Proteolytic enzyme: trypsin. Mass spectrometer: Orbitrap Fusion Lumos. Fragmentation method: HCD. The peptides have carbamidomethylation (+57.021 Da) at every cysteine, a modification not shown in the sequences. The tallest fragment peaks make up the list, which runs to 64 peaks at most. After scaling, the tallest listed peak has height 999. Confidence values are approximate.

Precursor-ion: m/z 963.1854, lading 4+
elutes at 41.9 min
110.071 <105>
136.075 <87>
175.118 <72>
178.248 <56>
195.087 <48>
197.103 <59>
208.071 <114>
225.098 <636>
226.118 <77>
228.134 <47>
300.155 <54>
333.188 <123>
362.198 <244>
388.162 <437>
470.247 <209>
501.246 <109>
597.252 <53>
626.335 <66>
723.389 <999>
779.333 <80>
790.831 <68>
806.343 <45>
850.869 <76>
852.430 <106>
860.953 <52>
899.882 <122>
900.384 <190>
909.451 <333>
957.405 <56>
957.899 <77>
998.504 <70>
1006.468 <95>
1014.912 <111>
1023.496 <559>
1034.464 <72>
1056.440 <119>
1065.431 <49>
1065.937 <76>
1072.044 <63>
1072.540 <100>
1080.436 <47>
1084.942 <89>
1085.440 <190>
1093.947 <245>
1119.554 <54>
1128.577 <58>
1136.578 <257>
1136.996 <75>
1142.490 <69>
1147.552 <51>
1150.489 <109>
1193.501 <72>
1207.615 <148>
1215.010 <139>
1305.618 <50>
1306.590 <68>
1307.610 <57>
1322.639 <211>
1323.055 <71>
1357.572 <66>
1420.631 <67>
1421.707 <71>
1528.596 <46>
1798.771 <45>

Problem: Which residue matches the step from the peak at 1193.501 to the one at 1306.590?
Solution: The gap comes to 113.089. The residue that fits is leucine or isoleucine (L/I), residue mass 113.084.

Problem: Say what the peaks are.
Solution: y7 = 723.39; b2 = 225.10; y10 = 1023.50; b3 = 388.16; y9 = 909.45; y11 = 1136.58; b18²⁺ = 1093.95; y7²⁺ = 362.20; y13 = 1322.64; y4 = 470.25; b14²⁺ isotope = 900.38; b18-NH3²⁺ = 1085.44; y12 = 1207.62; b20²⁺ = 1215.01; y3 = 333.19; b14²⁺ = 899.88; b8 = 1056.44; b16²⁺ = 1014.91; b4 = 501.25; b19²⁺ = 1150.49; y8 = 852.43; imm H = 110.07; y10-NH3 = 1006.47; b18-H2O²⁺ = 1084.94; imm Y = 136.08; b6 = 779.33; b15²⁺ isotope = 957.90; b17²⁺ isotope = 1065.94; y1 = 175.12; b9 = 1193.50; y14 = 1421.71; b10 = 1306.59; b12²⁺ = 790.83; b11 = 1420.63; b23²⁺ = 1357.57; y6 = 626.34; a2 = 197.10; b15²⁺ = 957.41; y11-NH3 = 1119.55; int GLE = 300.16; b9²⁺ = 597.25; y13-NH3 = 1305.62; b17²⁺ = 1065.43; int LN = 228.13; b14 = 1798.77

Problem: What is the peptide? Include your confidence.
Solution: SHYIYDNYHLNCFADDTGLEVDALNGEPGVHSAR - 0.99

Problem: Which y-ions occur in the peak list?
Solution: y1, y3, y4, y6, y7, y8, y9, y10, y11, y12, y13 and y14.

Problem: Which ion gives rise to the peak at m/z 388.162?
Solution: The peak at m/z 388.162 is the ion b3, which here means the first 3 residues (SHY), charge 1+.

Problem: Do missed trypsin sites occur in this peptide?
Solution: None were missed.